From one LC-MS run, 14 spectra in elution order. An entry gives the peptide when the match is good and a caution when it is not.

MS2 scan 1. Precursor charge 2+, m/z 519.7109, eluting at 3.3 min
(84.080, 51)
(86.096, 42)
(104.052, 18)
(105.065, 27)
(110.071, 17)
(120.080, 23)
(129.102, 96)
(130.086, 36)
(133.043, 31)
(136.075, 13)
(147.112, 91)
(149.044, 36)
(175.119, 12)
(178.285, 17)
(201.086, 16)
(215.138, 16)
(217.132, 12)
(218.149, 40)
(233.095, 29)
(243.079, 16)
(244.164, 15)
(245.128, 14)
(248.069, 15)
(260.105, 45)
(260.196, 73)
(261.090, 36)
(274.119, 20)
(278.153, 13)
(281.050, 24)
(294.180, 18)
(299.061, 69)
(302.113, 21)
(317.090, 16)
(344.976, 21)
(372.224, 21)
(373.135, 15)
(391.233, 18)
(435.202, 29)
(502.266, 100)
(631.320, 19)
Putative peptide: SC(cam)C(cam)PVGC(cam)AK (almost certain)
Mods: carbamidomethylation on C2, carbamidomethylation on C3 and carbamidomethylation on C7
Elemental formula: C39H67N13O14S3
Cleavages seen: 5 of 8
Measured neutral mass: 1037.407 Da
Peptide ends: one end was not made by the enzyme
What each peak is:
(84.080, 51) = K-NH3 immonium
(86.096, 42) = none
(104.052, 18) = none
(105.065, 27) = none
(110.071, 17) = none
(120.080, 23) = none
(129.102, 96) = y1-H2O
(130.086, 36) = y1-NH3
(133.043, 31) = C(cam) immonium
(136.075, 13) = none
(147.112, 91) = y1
(149.044, 36) = none
(175.119, 12) = none
(178.285, 17) = none
(201.086, 16) = none
(215.138, 16) = none
(217.132, 12) = none
(218.149, 40) = y2
(233.095, 29) = none
(243.079, 16) = none
(244.164, 15) = none
(245.128, 14) = none
(248.069, 15) = b2
(260.105, 45) = none
(260.196, 73) = none
(261.090, 36) = none
(274.119, 20) = none
(278.153, 13) = none
(281.050, 24) = none
(294.180, 18) = none
(299.061, 69) = none
(302.113, 21) = none
(317.090, 16) = none
(344.976, 21) = none
(372.224, 21) = none
(373.135, 15) = none
(391.233, 18) = none
(435.202, 29) = y4
(502.266, 100) = none
(631.320, 19) = y6

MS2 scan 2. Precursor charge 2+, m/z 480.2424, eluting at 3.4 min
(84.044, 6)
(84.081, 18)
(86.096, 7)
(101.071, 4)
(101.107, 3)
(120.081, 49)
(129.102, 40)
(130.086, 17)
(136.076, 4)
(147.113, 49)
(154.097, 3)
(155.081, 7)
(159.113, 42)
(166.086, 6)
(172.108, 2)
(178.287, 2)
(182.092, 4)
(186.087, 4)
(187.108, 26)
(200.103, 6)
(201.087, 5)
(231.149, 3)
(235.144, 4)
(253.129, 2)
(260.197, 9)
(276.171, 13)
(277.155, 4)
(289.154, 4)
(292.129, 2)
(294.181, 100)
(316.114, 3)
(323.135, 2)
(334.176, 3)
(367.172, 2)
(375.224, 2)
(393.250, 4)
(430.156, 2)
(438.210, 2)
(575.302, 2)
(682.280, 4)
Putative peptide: QAANAEDIK (almost certain)
Mods: none
Elemental formula: C39H66N12O16
Cleavages seen: 5 of 8
Measured neutral mass: 958.470 Da
Peptide ends: one end was not made by the enzyme
What each peak is:
(84.044, 6) = E-H2O immonium
(84.081, 18) = K-NH3 immonium
(86.096, 7) = L/I immonium
(101.071, 4) = a1
(101.107, 3) = K immonium
(120.081, 49) = none
(129.102, 40) = y1-H2O
(130.086, 17) = y1-NH3
(136.076, 4) = none
(147.113, 49) = y1
(154.097, 3) = none
(155.081, 7) = none
(159.113, 42) = none
(166.086, 6) = none
(172.108, 2) = a2
(178.287, 2) = none
(182.092, 4) = b2-H2O
(186.087, 4) = none
(187.108, 26) = none
(200.103, 6) = b2
(201.087, 5) = none
(231.149, 3) = none
(235.144, 4) = none
(253.129, 2) = b3-H2O
(260.197, 9) = y2
(276.171, 13) = none
(277.155, 4) = none
(289.154, 4) = none
(292.129, 2) = none
(294.181, 100) = none
(316.114, 3) = int(AED)
(323.135, 2) = none
(334.176, 3) = none
(367.172, 2) = b4-H2O
(375.224, 2) = y3
(393.250, 4) = none
(430.156, 2) = int(NAED)
(438.210, 2) = b5-H2O
(575.302, 2) = y5
(682.280, 4) = b7-H2O

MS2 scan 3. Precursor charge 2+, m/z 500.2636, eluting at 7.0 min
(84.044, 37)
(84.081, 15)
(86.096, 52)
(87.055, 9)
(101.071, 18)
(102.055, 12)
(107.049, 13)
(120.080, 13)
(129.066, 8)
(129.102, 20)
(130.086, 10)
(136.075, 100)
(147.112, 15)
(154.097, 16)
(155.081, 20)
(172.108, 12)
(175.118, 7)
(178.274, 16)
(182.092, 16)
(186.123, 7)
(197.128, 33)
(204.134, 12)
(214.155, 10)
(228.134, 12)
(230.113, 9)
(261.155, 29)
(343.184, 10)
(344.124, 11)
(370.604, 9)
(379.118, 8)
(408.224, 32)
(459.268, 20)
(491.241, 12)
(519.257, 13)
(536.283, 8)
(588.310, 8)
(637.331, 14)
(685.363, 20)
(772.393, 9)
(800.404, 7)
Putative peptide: INSPEGAVGR (almost certain)
Mods: none
Elemental formula: C41H70N14O15
Cleavages seen: 5 of 9
Measured neutral mass: 998.513 Da
Peptide ends: one end was not made by the enzyme
What each peak is:
(84.044, 37) = E-H2O immonium
(84.081, 15) = none
(86.096, 52) = L/I immonium
(87.055, 9) = N immonium
(101.071, 18) = none
(102.055, 12) = E immonium
(107.049, 13) = none
(120.080, 13) = none
(129.066, 8) = none
(129.102, 20) = none
(130.086, 10) = none
(136.075, 100) = none
(147.112, 15) = none
(154.097, 16) = none
(155.081, 20) = none
(172.108, 12) = none
(175.118, 7) = y1
(178.274, 16) = none
(182.092, 16) = none
(186.123, 7) = none
(197.128, 33) = none
(204.134, 12) = none
(214.155, 10) = none
(228.134, 12) = b2
(230.113, 9) = none
(261.155, 29) = none
(343.184, 10) = y7(2+)
(344.124, 11) = none
(370.604, 9) = none
(379.118, 8) = none
(408.224, 32) = none
(459.268, 20) = y5
(491.241, 12) = none
(519.257, 13) = none
(536.283, 8) = none
(588.310, 8) = y6
(637.331, 14) = none
(685.363, 20) = y7
(772.393, 9) = y8
(800.404, 7) = none

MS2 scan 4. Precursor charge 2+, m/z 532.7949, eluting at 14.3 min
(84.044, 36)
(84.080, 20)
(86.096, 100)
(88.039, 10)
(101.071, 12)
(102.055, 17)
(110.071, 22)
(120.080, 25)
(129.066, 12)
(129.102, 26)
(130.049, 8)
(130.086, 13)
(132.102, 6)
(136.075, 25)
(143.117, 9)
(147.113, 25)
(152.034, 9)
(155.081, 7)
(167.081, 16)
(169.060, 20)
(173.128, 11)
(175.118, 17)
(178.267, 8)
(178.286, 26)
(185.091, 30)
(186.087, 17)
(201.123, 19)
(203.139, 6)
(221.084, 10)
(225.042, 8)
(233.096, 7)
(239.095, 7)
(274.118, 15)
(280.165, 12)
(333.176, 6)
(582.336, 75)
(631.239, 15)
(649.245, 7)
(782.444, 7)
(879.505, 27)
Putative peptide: GQPSIPGGPVR (more likely than not)
Measured neutral mass: 1063.575 Da
What each peak is:
(84.044, 36) = Q-NH3 immonium
(84.080, 20) = none
(86.096, 100) = L/I immonium
(88.039, 10) = none
(101.071, 12) = Q immonium
(102.055, 17) = none
(110.071, 22) = none
(120.080, 25) = none
(129.066, 12) = none
(129.102, 26) = none
(130.049, 8) = none
(130.086, 13) = none
(132.102, 6) = none
(136.075, 25) = none
(143.117, 9) = none
(147.113, 25) = none
(152.034, 9) = none
(155.081, 7) = none
(167.081, 16) = none
(169.060, 20) = b2-NH3
(173.128, 11) = none
(175.118, 17) = y1
(178.267, 8) = none
(178.286, 26) = none
(185.091, 30) = none
(186.087, 17) = b2
(201.123, 19) = none
(203.139, 6) = none
(221.084, 10) = none
(225.042, 8) = none
(233.096, 7) = none
(239.095, 7) = none
(274.118, 15) = none
(280.165, 12) = none
(333.176, 6) = none
(582.336, 75) = y6
(631.239, 15) = none
(649.245, 7) = none
(782.444, 7) = y8
(879.505, 27) = y9

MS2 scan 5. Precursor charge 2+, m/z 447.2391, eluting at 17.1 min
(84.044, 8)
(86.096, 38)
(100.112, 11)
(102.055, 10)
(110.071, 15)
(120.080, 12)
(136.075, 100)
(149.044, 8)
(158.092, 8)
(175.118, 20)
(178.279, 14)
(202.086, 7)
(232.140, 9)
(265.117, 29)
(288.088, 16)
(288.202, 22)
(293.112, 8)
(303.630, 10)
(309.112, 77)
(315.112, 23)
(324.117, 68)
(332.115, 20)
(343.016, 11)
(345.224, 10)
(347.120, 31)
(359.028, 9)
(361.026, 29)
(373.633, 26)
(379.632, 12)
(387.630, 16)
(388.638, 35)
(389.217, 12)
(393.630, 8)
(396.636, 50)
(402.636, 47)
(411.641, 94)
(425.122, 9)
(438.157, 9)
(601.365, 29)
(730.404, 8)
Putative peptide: YEALELR (about even)
Measured neutral mass: 892.464 Da
What each peak is:
(84.044, 8) = E-H2O immonium
(86.096, 38) = L/I immonium
(100.112, 11) = none
(102.055, 10) = E immonium
(110.071, 15) = none
(120.080, 12) = none
(136.075, 100) = Y immonium
(149.044, 8) = none
(158.092, 8) = y1-NH3
(175.118, 20) = y1
(178.279, 14) = none
(202.086, 7) = none
(232.140, 9) = none
(265.117, 29) = a2
(288.088, 16) = none
(288.202, 22) = y2
(293.112, 8) = b2
(303.630, 10) = none
(309.112, 77) = none
(315.112, 23) = none
(324.117, 68) = none
(332.115, 20) = none
(343.016, 11) = none
(345.224, 10) = none
(347.120, 31) = none
(359.028, 9) = none
(361.026, 29) = none
(373.633, 26) = none
(379.632, 12) = none
(387.630, 16) = none
(388.638, 35) = none
(389.217, 12) = none
(393.630, 8) = none
(396.636, 50) = none
(402.636, 47) = none
(411.641, 94) = none
(425.122, 9) = none
(438.157, 9) = none
(601.365, 29) = y5
(730.404, 8) = y6

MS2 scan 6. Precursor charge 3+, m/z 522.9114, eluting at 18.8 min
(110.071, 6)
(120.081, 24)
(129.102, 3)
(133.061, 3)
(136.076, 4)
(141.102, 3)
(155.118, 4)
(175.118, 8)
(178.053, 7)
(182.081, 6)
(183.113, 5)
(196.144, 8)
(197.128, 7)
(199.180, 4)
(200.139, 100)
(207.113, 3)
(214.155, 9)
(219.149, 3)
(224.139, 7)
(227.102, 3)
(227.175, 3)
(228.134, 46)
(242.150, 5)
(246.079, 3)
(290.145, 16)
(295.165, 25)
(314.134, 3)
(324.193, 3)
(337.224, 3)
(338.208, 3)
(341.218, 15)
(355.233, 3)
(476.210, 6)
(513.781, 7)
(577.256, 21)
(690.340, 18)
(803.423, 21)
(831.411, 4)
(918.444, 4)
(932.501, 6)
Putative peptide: FSTSPESPYTHWK (about even)
Measured neutral mass: 1565.712 Da
What each peak is:
(110.071, 6) = H immonium
(120.081, 24) = F immonium
(129.102, 3) = y1-H2O
(133.061, 3) = none
(136.076, 4) = Y immonium
(141.102, 3) = none
(155.118, 4) = none
(175.118, 8) = none
(178.053, 7) = none
(182.081, 6) = none
(183.113, 5) = none
(196.144, 8) = none
(197.128, 7) = none
(199.180, 4) = none
(200.139, 100) = none
(207.113, 3) = a2
(214.155, 9) = none
(219.149, 3) = none
(224.139, 7) = none
(227.102, 3) = none
(227.175, 3) = none
(228.134, 46) = none
(242.150, 5) = none
(246.079, 3) = none
(290.145, 16) = none
(295.165, 25) = none
(314.134, 3) = none
(324.193, 3) = none
(337.224, 3) = none
(338.208, 3) = none
(341.218, 15) = none
(355.233, 3) = none
(476.210, 6) = none
(513.781, 7) = none
(577.256, 21) = none
(690.340, 18) = none
(803.423, 21) = none
(831.411, 4) = y6
(918.444, 4) = y7
(932.501, 6) = none

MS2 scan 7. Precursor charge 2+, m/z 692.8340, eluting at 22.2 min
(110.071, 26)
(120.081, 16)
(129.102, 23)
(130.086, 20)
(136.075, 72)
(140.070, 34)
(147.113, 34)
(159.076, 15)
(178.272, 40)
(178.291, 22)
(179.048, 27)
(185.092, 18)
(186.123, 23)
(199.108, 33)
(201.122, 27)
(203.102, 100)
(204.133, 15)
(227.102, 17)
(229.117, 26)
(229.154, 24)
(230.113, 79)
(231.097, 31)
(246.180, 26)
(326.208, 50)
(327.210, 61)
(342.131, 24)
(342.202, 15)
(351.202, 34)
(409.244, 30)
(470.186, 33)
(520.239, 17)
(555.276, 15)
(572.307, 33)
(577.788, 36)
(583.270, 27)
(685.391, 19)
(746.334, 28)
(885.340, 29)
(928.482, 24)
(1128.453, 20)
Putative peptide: TEPEDQLYYVK (almost certain)
Mods: none
Elemental formula: C63H93N13O22
Cleavages seen: 7 of 10
Measured neutral mass: 1383.653 Da
Peptide ends: one end was not made by the enzyme
What each peak is:
(110.071, 26) = none
(120.081, 16) = none
(129.102, 23) = y1-H2O
(130.086, 20) = y1-NH3
(136.075, 72) = Y immonium
(140.070, 34) = none
(147.113, 34) = y1
(159.076, 15) = none
(178.272, 40) = none
(178.291, 22) = none
(179.048, 27) = none
(185.092, 18) = none
(186.123, 23) = none
(199.108, 33) = none
(201.122, 27) = none
(203.102, 100) = a2
(204.133, 15) = none
(227.102, 17) = none
(229.117, 26) = none
(229.154, 24) = y2-NH3
(230.113, 79) = none
(231.097, 31) = b2
(246.180, 26) = y2
(326.208, 50) = none
(327.210, 61) = none
(342.131, 24) = int(PED)
(342.202, 15) = none
(351.202, 34) = none
(409.244, 30) = y3
(470.186, 33) = int(PEDQ)
(520.239, 17) = int(DQLY)
(555.276, 15) = y4-NH3
(572.307, 33) = y4
(577.788, 36) = y9(2+)
(583.270, 27) = int(PEDQL)
(685.391, 19) = y5
(746.334, 28) = int(PEDQLY)
(885.340, 29) = none
(928.482, 24) = y7
(1128.453, 20) = none

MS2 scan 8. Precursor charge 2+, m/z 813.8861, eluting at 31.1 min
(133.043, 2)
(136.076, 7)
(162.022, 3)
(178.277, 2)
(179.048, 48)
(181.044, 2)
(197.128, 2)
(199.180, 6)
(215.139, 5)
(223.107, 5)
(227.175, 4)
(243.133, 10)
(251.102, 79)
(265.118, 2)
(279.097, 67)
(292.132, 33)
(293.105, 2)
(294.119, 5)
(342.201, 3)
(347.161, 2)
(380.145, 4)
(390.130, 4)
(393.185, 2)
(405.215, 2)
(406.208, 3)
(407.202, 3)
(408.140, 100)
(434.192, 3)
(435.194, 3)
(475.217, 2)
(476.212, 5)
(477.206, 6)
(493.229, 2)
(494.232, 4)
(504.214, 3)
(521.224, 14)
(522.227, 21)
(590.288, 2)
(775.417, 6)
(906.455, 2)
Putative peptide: SYGNDALMPSLTETK (about even)
Measured neutral mass: 1625.758 Da
What each peak is:
(133.043, 2) = none
(136.076, 7) = Y immonium
(162.022, 3) = none
(178.277, 2) = none
(179.048, 48) = none
(181.044, 2) = none
(197.128, 2) = none
(199.180, 6) = none
(215.139, 5) = none
(223.107, 5) = a2
(227.175, 4) = none
(243.133, 10) = none
(251.102, 79) = b2
(265.118, 2) = none
(279.097, 67) = none
(292.132, 33) = none
(293.105, 2) = none
(294.119, 5) = none
(342.201, 3) = none
(347.161, 2) = none
(380.145, 4) = none
(390.130, 4) = none
(393.185, 2) = none
(405.215, 2) = none
(406.208, 3) = none
(407.202, 3) = none
(408.140, 100) = none
(434.192, 3) = none
(435.194, 3) = none
(475.217, 2) = none
(476.212, 5) = none
(477.206, 6) = none
(493.229, 2) = none
(494.232, 4) = none
(504.214, 3) = none
(521.224, 14) = none
(522.227, 21) = none
(590.288, 2) = none
(775.417, 6) = y7
(906.455, 2) = y8

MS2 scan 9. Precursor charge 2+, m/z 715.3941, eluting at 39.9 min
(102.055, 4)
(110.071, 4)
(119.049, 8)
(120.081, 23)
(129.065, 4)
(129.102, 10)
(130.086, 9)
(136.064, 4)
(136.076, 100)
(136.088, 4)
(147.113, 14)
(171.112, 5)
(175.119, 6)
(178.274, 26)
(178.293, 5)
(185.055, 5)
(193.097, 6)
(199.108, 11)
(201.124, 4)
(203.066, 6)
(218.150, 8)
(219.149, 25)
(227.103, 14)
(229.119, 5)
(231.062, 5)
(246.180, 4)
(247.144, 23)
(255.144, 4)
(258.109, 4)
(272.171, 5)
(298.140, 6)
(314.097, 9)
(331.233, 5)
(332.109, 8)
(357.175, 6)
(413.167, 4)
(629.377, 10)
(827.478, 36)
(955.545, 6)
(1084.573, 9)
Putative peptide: VFVEQPTPFLPR (almost certain)
Mods: none
Elemental formula: C69H104N16O17
Cleavages seen: 7 of 11
Measured neutral mass: 1428.774 Da
Peptide ends: one end was not made by the enzyme
What each peak is:
(102.055, 4) = E immonium
(110.071, 4) = none
(119.049, 8) = none
(120.081, 23) = F immonium
(129.065, 4) = none
(129.102, 10) = none
(130.086, 9) = none
(136.064, 4) = none
(136.076, 100) = none
(136.088, 4) = none
(147.113, 14) = none
(171.112, 5) = none
(175.119, 6) = y1
(178.274, 26) = none
(178.293, 5) = none
(185.055, 5) = none
(193.097, 6) = none
(199.108, 11) = none
(201.124, 4) = none
(203.066, 6) = none
(218.150, 8) = none
(219.149, 25) = a2
(227.103, 14) = none
(229.119, 5) = none
(231.062, 5) = none
(246.180, 4) = none
(247.144, 23) = b2
(255.144, 4) = y2-NH3
(258.109, 4) = none
(272.171, 5) = y2
(298.140, 6) = none
(314.097, 9) = none
(331.233, 5) = none
(332.109, 8) = none
(357.175, 6) = int(VEQ)
(413.167, 4) = none
(629.377, 10) = y5
(827.478, 36) = y7
(955.545, 6) = y8
(1084.573, 9) = y9

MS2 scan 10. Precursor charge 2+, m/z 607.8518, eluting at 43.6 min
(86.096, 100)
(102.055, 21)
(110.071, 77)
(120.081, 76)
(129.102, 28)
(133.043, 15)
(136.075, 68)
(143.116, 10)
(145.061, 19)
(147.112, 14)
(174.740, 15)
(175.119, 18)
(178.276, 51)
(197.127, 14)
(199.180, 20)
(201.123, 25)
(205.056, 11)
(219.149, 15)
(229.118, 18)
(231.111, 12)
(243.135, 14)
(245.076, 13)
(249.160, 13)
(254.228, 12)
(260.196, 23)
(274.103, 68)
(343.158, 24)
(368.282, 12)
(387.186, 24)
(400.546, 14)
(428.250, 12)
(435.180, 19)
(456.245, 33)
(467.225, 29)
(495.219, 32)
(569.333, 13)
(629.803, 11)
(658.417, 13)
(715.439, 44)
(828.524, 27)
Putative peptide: SGELIGGLDIIK (almost certain)
Mods: none
Elemental formula: C54H95N13O18
Cleavages seen: 7 of 11
Measured neutral mass: 1213.689 Da
Peptide ends: one end was not made by the enzyme
What each peak is:
(86.096, 100) = L/I immonium
(102.055, 21) = E immonium
(110.071, 77) = none
(120.081, 76) = none
(129.102, 28) = y1-H2O
(133.043, 15) = none
(136.075, 68) = none
(143.116, 10) = none
(145.061, 19) = b2
(147.112, 14) = y1
(174.740, 15) = none
(175.119, 18) = none
(178.276, 51) = none
(197.127, 14) = none
(199.180, 20) = none
(201.123, 25) = none
(205.056, 11) = none
(219.149, 15) = none
(229.118, 18) = none
(231.111, 12) = none
(243.135, 14) = none
(245.076, 13) = none
(249.160, 13) = none
(254.228, 12) = none
(260.196, 23) = y2
(274.103, 68) = b3
(343.158, 24) = int(GGLD)
(368.282, 12) = none
(387.186, 24) = b4
(400.546, 14) = none
(428.250, 12) = none
(435.180, 19) = none
(456.245, 33) = none
(467.225, 29) = none
(495.219, 32) = none
(569.333, 13) = none
(629.803, 11) = none
(658.417, 13) = y6
(715.439, 44) = y7
(828.524, 27) = y8

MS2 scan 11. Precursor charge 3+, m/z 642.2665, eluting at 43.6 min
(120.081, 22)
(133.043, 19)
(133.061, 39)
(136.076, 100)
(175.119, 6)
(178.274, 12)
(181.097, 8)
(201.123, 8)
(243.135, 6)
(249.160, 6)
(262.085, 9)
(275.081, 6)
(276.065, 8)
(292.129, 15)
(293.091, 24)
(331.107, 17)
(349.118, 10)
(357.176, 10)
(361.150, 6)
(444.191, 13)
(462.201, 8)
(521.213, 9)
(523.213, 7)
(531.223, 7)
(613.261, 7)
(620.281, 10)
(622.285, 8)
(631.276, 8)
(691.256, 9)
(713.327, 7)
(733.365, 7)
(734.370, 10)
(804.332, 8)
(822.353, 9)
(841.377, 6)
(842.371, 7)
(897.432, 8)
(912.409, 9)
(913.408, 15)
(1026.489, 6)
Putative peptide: C(cam)TSIC(cam)SLYQLENYC(cam)N (highly likely)
Mods: carbamidomethylation on C1, carbamidomethylation on C5 and carbamidomethylation on C14
Elemental formula: C79H121N21O29S3
Cleavages seen: 6 of 14
Measured neutral mass: 1923.778 Da
Peptide ends: one end was not made by the enzyme
What each peak is:
(120.081, 22) = none
(133.043, 19) = a1
(133.061, 39) = y1
(136.076, 100) = Y immonium
(175.119, 6) = none
(178.274, 12) = none
(181.097, 8) = none
(201.123, 8) = int(SI)
(243.135, 6) = int(LE)
(249.160, 6) = none
(262.085, 9) = b2
(275.081, 6) = y2-H2O
(276.065, 8) = y2-NH3
(292.129, 15) = int(YQ)
(293.091, 24) = y2
(331.107, 17) = b3-H2O
(349.118, 10) = b3
(357.176, 10) = int(LEN)
(361.150, 6) = none
(444.191, 13) = b4-H2O
(462.201, 8) = b4
(521.213, 9) = none
(523.213, 7) = none
(531.223, 7) = none
(613.261, 7) = none
(620.281, 10) = none
(622.285, 8) = none
(631.276, 8) = none
(691.256, 9) = b6-H2O
(713.327, 7) = none
(733.365, 7) = none
(734.370, 10) = none
(804.332, 8) = b7-H2O
(822.353, 9) = b7
(841.377, 6) = none
(842.371, 7) = none
(897.432, 8) = none
(912.409, 9) = none
(913.408, 15) = none
(1026.489, 6) = none

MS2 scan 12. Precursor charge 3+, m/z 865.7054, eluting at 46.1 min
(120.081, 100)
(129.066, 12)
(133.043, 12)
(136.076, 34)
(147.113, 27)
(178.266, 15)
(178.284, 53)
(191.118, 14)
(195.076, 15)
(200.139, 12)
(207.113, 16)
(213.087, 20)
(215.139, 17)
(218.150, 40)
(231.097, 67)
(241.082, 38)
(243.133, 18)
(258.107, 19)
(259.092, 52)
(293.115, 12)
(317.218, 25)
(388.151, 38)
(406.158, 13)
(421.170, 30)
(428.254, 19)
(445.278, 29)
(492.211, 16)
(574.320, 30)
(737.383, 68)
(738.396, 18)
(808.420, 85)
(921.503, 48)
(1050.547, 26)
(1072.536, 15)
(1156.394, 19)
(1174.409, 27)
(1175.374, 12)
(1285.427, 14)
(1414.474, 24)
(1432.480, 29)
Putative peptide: EEFASTC(cam)PDDEEIELAYEQVAK with a sodium ion in place of a proton (+21.982 Da) (unlocalised) (highly likely)
Measured neutral mass: 2594.094 Da
What each peak is:
(120.081, 100) = F immonium
(129.066, 12) = none
(133.043, 12) = C(cam) immonium
(136.076, 34) = Y immonium
(147.113, 27) = y1
(178.266, 15) = none
(178.284, 53) = none
(191.118, 14) = none
(195.076, 15) = none
(200.139, 12) = y2-H2O
(207.113, 16) = none
(213.087, 20) = none
(215.139, 17) = int(EI-CO)
(218.150, 40) = y2
(231.097, 67) = a2
(241.082, 38) = b2-H2O
(243.133, 18) = int(EI)
(258.107, 19) = int(EQ)
(259.092, 52) = b2
(293.115, 12) = int(YE)
(317.218, 25) = y3
(388.151, 38) = b3-H2O
(406.158, 13) = b3
(421.170, 30) = int(YEQ)
(428.254, 19) = y4-NH3
(445.278, 29) = y4
(492.211, 16) = int(AYEQ)
(574.320, 30) = y5
(737.383, 68) = y6
(738.396, 18) = none
(808.420, 85) = y7
(921.503, 48) = y8
(1050.547, 26) = y9
(1072.536, 15) = none
(1156.394, 19) = b10-H2O
(1174.409, 27) = none
(1175.374, 12) = none
(1285.427, 14) = b11-H2O
(1414.474, 24) = b12-H2O
(1432.480, 29) = b12

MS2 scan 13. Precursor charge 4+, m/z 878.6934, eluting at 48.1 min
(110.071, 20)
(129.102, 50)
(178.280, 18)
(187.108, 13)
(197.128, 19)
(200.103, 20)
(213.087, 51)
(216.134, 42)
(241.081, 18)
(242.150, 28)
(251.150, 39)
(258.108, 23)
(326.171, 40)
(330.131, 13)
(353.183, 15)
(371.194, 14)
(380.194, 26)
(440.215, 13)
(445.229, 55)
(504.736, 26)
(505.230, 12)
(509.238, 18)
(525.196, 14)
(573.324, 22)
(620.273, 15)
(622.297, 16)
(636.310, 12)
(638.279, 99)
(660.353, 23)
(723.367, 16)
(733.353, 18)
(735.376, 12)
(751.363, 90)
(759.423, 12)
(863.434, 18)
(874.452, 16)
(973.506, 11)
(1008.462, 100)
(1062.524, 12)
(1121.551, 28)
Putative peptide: LHEEEIQELQAQIQEQHVQIDVDVSKPDLT (highly likely)
Mods: none
Elemental formula: C151H243N41O55
Cleavages seen: 13 of 29
Measured neutral mass: 3510.744 Da
Peptide ends: one end was not made by the enzyme
What each peak is:
(110.071, 20) = H immonium
(129.102, 50) = none
(178.280, 18) = none
(187.108, 13) = int(VS)
(197.128, 19) = none
(200.103, 20) = int(QA)
(213.087, 51) = int(PD)
(216.134, 42) = int(SK)
(241.081, 18) = none
(242.150, 28) = int(IQ)
(251.150, 39) = b2
(258.108, 23) = int(QE)
(326.171, 40) = int(PDL)
(330.131, 13) = int(DVD)
(353.183, 15) = int(EIQ-H2O)
(371.194, 14) = int(EIQ)
(380.194, 26) = b3
(440.215, 13) = b7(2+)
(445.229, 55) = y4
(504.736, 26) = b8(2+)
(505.230, 12) = none
(509.238, 18) = b4
(525.196, 14) = int(HEEE)
(573.324, 22) = y5
(620.273, 15) = b5-H2O
(622.297, 16) = none
(636.310, 12) = none
(638.279, 99) = b5
(660.353, 23) = y6
(723.367, 16) = a6
(733.353, 18) = b6-H2O
(735.376, 12) = none
(751.363, 90) = b6
(759.423, 12) = y7
(863.434, 18) = none
(874.452, 16) = y8
(973.506, 11) = none
(1008.462, 100) = b8
(1062.524, 12) = none
(1121.551, 28) = b9

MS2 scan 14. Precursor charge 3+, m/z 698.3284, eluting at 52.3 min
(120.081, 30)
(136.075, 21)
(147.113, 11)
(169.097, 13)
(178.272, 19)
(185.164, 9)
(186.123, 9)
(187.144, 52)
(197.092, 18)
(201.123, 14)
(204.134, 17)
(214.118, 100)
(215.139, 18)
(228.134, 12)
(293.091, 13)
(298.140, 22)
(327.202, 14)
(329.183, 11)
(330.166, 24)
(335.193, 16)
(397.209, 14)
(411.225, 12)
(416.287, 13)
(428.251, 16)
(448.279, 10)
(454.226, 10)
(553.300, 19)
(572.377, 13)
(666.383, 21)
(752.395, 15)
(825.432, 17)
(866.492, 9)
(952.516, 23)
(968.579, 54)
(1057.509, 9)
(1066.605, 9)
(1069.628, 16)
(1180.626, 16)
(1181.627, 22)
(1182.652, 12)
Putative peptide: TSQENISFETMYDVLSTK (highly likely)
Mods: none
Elemental formula: C90H141N21O34S
Cleavages seen: 5 of 17
Measured neutral mass: 2091.963 Da
What each peak is:
(120.081, 30) = F immonium
(136.075, 21) = Y immonium
(147.113, 11) = y1
(169.097, 13) = none
(178.272, 19) = none
(185.164, 9) = none
(186.123, 9) = none
(187.144, 52) = none
(197.092, 18) = none
(201.123, 14) = none
(204.134, 17) = none
(214.118, 100) = none
(215.139, 18) = none
(228.134, 12) = none
(293.091, 13) = none
(298.140, 22) = none
(327.202, 14) = none
(329.183, 11) = none
(330.166, 24) = none
(335.193, 16) = y3
(397.209, 14) = none
(411.225, 12) = none
(416.287, 13) = none
(428.251, 16) = none
(448.279, 10) = y4
(454.226, 10) = none
(553.300, 19) = none
(572.377, 13) = none
(666.383, 21) = none
(752.395, 15) = none
(825.432, 17) = y7
(866.492, 9) = none
(952.516, 23) = none
(968.579, 54) = none
(1057.509, 9) = y9
(1066.605, 9) = none
(1069.628, 16) = none
(1180.626, 16) = none
(1181.627, 22) = none
(1182.652, 12) = none

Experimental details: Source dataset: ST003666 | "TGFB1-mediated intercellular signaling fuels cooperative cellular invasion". Species of origin: Homo sapiens. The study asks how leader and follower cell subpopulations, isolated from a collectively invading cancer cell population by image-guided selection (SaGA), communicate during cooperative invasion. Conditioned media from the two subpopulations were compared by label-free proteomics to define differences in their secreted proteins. The proteins underwent trypsin digestion. The instrument was Thermo Orbitrap Fusion Lumos Tribrid, and the fragmentation method was HCD.